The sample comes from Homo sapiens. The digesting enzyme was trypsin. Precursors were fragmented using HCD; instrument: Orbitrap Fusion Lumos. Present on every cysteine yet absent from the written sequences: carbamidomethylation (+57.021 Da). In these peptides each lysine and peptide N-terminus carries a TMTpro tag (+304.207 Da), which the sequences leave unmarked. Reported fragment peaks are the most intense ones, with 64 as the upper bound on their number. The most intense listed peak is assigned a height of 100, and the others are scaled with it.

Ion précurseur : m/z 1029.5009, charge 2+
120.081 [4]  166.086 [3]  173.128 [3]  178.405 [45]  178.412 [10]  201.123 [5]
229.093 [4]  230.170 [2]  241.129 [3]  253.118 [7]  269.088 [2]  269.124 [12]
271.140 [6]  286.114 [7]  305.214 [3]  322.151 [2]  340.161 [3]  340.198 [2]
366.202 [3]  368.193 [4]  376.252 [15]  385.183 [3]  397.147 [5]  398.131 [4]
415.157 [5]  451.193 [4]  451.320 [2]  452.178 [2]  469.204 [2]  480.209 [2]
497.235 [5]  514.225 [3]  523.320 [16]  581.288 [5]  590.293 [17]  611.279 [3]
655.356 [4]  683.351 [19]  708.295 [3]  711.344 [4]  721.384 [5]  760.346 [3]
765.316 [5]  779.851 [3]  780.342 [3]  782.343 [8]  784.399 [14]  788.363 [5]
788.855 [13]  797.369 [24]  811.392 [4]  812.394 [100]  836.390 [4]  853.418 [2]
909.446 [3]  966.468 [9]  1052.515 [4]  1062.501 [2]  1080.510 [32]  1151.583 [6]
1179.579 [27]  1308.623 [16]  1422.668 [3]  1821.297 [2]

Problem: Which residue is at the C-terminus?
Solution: F (phenylalanine).

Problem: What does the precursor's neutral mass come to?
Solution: From (m/z − 1.00728) × 2 we get 2056.987 Da.

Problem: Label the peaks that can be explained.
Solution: 166.086 [y1 +F], 253.118 [y2 +S], 366.202 [y3 +L], 376.252 [b1 +A], 523.320 [b2 +F], 683.351 [b3 +C], 812.394 [b4 +E], 909.446 [b5 +P], 966.468 [b6 +G], 1080.510 [b7 +N], 1179.579 [b8 +V], 1308.623 [b9 +E], 1422.668 [b10 +N], 1062.501 [b7-H2O], 655.356 [a3], 784.399 [a4], 1052.515 [a7], 1151.583 [a8], 173.128 [int. LS-CO], 201.123 [int. LS], 229.093 [int. NN], 269.124 [int. PGN], 271.140 [int. GNV], 286.114 [int. NNG], 368.193 [int. PGNV], 385.183 [int. NNGV], 415.157 [int. ENNG], 497.235 [int. PGNVE], 611.279 [int. PGNVEN], 120.081 [imm. F], 305.214 [cleaved tag]

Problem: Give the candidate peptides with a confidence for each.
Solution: AFCEPGNVENNGVLSF
Posterior probability: 99%

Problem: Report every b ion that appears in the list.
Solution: b1, b2, b3, b4, b5, b6, b7, b8, b9 and b10.

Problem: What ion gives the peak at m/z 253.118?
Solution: Identity of m/z 253.118: y2 - the last 2 residues (SF), charge 1+.